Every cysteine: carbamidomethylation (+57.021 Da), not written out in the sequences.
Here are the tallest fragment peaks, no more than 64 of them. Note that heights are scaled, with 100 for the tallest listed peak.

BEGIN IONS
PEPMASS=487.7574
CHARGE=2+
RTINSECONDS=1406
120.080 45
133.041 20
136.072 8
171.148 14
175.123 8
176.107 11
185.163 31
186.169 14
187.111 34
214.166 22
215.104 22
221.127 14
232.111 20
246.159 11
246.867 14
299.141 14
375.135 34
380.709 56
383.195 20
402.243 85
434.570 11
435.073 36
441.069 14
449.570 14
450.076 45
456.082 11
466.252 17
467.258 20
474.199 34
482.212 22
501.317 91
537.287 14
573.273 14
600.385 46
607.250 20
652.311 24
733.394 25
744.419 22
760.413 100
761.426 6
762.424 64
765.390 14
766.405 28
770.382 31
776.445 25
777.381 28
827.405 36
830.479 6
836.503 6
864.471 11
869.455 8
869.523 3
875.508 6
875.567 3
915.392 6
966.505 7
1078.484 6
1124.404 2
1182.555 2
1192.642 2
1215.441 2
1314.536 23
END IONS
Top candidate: DVCVVGVAR, 99%
Elemental formula: C40H71N13O13S
Calculated monoisotopic mass: 973.5015 Da
Error: -1.3 ppm
Explained intensity: 38%
Backbone bonds with an ion: 5 of 8
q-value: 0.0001
Measured neutral mass: 973.500 Da
Ions assigned:
| m/z | ion |
|---|---|
| 246.159 | y2 |
| 402.243 | y4 |
| 501.317 | y5 |
| 600.385 | y6 |
| 760.413 | y7 |
| 380.709 | y7^2 |
| 215.104 | b2 |
| 375.135 | b3 |
| 474.199 | b4 |
| 573.273 | b5 |
| 187.111 | a2 |

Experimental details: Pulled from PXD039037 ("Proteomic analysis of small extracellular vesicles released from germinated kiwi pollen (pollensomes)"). The sample derives from Actinidia chinensis. Recorded for this sample: material: extracellular vesicles from pollen; treatment: germinated pollen; medium: germination medium (10% sucrose, boric acid, calcium nitrate). The peptides result from digestion with trypsin. Mass spectrometer used: TripleTOF 6600.